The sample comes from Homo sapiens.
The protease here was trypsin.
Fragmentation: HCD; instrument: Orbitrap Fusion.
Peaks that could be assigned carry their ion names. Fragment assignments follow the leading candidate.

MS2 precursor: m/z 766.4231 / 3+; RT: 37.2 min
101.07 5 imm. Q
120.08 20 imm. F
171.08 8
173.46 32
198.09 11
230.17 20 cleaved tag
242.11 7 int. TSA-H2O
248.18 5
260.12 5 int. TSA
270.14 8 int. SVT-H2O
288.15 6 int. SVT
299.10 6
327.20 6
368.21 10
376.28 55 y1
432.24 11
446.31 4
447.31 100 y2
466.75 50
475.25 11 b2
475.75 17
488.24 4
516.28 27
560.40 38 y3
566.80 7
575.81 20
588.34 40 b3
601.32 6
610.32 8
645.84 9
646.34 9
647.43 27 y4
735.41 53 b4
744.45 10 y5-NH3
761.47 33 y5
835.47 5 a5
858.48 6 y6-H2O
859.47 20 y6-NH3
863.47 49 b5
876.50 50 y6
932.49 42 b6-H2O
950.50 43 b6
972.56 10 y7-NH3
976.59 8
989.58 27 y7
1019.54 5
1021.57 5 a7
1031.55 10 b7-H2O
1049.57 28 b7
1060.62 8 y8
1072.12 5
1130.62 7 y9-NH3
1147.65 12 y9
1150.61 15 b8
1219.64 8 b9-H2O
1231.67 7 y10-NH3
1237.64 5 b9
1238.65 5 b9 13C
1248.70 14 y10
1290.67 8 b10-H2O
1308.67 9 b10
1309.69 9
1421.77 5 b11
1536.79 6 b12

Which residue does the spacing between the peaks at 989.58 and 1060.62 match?
The difference is 71.04, which corresponds to alanine (A), residue mass 71.04.

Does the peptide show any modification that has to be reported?
Yes. Modification list: a TMT 6/10/11-plex tag on the N-terminus and a TMT 6/10/11-plex tag on K17.

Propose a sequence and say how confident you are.
(tmt)-MNLFQSVTSALDNSLAK(tmt)
Match probability: 99%